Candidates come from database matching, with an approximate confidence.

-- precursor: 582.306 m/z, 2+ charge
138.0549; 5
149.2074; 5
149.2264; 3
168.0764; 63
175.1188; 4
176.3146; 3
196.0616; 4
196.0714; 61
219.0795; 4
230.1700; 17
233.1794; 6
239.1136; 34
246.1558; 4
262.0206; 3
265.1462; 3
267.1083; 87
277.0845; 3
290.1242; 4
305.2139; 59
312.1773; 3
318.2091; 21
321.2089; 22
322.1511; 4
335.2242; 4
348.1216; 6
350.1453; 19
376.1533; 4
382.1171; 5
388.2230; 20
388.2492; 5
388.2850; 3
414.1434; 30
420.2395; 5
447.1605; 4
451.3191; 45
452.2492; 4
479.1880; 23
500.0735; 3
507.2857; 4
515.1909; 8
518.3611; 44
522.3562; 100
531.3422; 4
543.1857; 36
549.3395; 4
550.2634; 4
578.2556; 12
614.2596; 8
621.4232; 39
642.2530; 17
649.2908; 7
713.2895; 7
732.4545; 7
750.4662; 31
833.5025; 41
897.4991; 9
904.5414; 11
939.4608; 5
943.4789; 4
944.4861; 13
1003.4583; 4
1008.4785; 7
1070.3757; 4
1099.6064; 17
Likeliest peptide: [Acetyl]-M[Oxidation]SHEGIK[TMTpro], probability 70%; or [Acetyl]-M[Oxidation]SEHGIK[TMTpro], probability 5%; or another sequence or form, probability 25%
The order of two neighbouring residues is in doubt.
Observed mass: 1162.597 Da
Peak identities, assuming the first: 305.21 = whole tag, 451.32 = y1, 621.42 = y3, 543.19 = b4, 750.47 = y4, 414.14 = b3, 479.19 = b4-CH4SO, 350.15 = b3-CH4SO, 515.19 = a4, 649.29 = b6-CH4SO, 732.45 = y4-H2O, 713.29 = b6, 277.08 = b2

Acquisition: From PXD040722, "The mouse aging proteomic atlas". Material from Mus musculus was analysed. Experimental condition: strain: C57BL/6J; genotype: wild type; mixed in run: ages 6, 15, 24 and 30 months. Protease used: trypsin. Data acquired on Orbitrap Fusion Lumos.